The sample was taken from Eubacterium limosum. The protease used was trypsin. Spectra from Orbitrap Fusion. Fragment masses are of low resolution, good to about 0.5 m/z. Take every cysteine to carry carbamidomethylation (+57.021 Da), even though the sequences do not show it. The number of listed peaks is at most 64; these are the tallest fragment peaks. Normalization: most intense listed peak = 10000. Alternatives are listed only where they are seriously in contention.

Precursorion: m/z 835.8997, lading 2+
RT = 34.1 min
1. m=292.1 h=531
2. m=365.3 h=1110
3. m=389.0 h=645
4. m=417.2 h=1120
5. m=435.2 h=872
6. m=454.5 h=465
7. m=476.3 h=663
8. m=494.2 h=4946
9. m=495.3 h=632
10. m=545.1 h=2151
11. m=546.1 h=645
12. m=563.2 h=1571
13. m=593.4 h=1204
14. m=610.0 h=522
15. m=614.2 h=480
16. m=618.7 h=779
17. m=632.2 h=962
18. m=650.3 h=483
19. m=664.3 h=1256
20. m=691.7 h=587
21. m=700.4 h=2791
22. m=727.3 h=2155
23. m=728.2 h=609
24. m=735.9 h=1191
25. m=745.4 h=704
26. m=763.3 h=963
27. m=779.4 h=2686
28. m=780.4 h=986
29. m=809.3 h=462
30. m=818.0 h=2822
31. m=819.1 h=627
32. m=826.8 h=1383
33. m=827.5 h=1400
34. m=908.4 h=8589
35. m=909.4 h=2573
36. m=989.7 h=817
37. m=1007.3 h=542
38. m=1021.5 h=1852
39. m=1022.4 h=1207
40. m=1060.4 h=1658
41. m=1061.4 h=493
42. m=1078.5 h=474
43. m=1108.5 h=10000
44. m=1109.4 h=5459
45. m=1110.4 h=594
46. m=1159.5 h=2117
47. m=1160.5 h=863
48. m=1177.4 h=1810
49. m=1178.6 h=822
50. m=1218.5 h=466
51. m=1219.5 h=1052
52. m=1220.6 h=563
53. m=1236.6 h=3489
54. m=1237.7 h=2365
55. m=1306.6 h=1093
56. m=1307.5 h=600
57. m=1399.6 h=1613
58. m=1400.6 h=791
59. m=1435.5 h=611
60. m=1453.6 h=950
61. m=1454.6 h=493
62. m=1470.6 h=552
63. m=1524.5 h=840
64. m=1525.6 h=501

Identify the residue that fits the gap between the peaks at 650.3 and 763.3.
The gap is 113.0, which matches leucine or isoleucine (L/I), residue mass 113.1.

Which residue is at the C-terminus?
The residue is lysine (K).

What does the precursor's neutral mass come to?
1669.785 Da; that is (m/z − 1.00728) times 2.

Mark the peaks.
- y3, 365.3
- y4, 494.2
- y5, 593.4
- y6, 664.3
- y7, 779.4
- y8, 908.4
- y9, 1021.5
- y10, 1108.5
- y11, 1236.6
- y11²⁺, 618.7
- y12, 1399.6
- y12²⁺, 700.4
- y13, 1470.6
- y13²⁺, 735.9
- b4, 435.2
- b5, 563.2
- b6, 650.3
- b7, 763.3
- b9, 1007.3
- b10, 1078.5
- b11, 1177.4
- b12, 1306.6
- b13, 1453.6
- b14, 1524.5
- y4-H2O, 476.3
- y11-H2O, 1218.5
- y11-NH3, 1219.5
- y11-H2O²⁺, 610.0
- b4-H2O, 417.2
- b5-H2O, 545.1
- b6-H2O, 632.2
- b7-H2O, 745.4
- b10-H2O, 1060.4
- b11-H2O, 1159.5
- b13-H2O, 1435.5
- precursor-H2O²⁺, 826.8
- y4 isotope, 495.3
- y7 isotope, 780.4
- y8 isotope, 909.4
- y9 isotope, 1022.4
- y10 isotope, 1109.4
- b11 isotope, 1178.6
- y11-NH3 isotope, 1220.6
- y11 isotope, 1237.7
- b12 isotope, 1307.5
- y12 isotope, 1400.6
- b13 isotope, 1454.6
- b14 isotope, 1525.6

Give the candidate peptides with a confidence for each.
{"EAAYQSIEDAVEFAK": "99%"}

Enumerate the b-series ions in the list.
b4, b5, b6, b7, b9, b10, b11, b12, b13 and b14.

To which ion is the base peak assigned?
That peak, m/z 1108.5, is y10: the last 10 residues (SIEDAVEFAK), charge 1+.

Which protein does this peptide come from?
Pyruvate dehydrogenase (B2M23_13200, A0AAC9W4S4), residues 289 to 303.